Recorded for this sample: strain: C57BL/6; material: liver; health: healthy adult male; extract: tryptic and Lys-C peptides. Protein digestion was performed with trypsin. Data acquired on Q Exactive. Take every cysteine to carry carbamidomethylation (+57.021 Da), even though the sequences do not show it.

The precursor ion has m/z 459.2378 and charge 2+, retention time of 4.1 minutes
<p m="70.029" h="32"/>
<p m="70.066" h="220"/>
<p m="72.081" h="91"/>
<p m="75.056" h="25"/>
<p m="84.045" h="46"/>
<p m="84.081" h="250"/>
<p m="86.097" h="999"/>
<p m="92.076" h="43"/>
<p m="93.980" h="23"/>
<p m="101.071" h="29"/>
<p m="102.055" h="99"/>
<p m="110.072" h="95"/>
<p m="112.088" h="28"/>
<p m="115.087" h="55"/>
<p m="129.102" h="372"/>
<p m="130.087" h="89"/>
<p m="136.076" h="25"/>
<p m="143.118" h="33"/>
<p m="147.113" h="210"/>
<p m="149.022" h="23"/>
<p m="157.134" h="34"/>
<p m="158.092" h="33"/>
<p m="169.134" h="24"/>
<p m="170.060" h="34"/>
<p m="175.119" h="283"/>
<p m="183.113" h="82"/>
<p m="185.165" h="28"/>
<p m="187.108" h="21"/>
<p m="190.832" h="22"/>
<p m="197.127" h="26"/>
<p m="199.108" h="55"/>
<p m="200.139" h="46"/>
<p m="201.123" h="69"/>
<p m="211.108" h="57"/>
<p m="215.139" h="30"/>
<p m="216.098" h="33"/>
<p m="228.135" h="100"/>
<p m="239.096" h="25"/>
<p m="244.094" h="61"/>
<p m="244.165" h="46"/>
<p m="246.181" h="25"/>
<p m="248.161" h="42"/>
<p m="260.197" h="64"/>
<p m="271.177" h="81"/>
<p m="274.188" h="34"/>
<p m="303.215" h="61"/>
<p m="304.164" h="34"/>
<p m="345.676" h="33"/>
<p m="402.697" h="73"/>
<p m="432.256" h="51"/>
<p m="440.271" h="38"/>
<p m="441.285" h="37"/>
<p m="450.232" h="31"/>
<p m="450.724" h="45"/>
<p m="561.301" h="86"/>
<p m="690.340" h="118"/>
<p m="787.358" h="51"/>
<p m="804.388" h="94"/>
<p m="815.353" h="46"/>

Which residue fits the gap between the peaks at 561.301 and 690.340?
The residue mass of glutamate (E) is 129.043, which matches the gap of 129.039.

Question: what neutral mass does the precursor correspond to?
The expression (m/z − 1.00728) × 2 evaluates to 916.461 Da.

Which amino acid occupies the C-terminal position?
K = lysine.

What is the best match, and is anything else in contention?
LNEEERK
Estimated probability: 99%

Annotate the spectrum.
y1 = 147.11, y2 = 303.22, y3 = 432.26, y4 = 561.30, y5 = 690.34, y5 2+ = 345.68, y6 = 804.39, y6 2+ = 402.70, b2 = 228.14, y1-H2O = 129.10, y1-NH3 = 130.09, y6-NH3 = 787.36, b2-NH3 = 211.11, a2 = 200.14, precursor-H2O 2+ = 450.23, precursor-NH3 2+ = 450.72, int NE-CO = 216.10, int NE = 244.09, Imm-E-H2O = 84.05, Imm-K-NH3 = 84.08, Imm-L/I = 86.10, Imm-E = 102.06, Imm-R-NH3 = 112.09

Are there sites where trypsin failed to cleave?
1, on the C-terminal side of R6.

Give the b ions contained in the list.
b2.

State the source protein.
Catalase (Cat, P24270), residues 451 to 457.

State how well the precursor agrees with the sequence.
The expected m/z is 459.2380, making the error -0.4 ppm.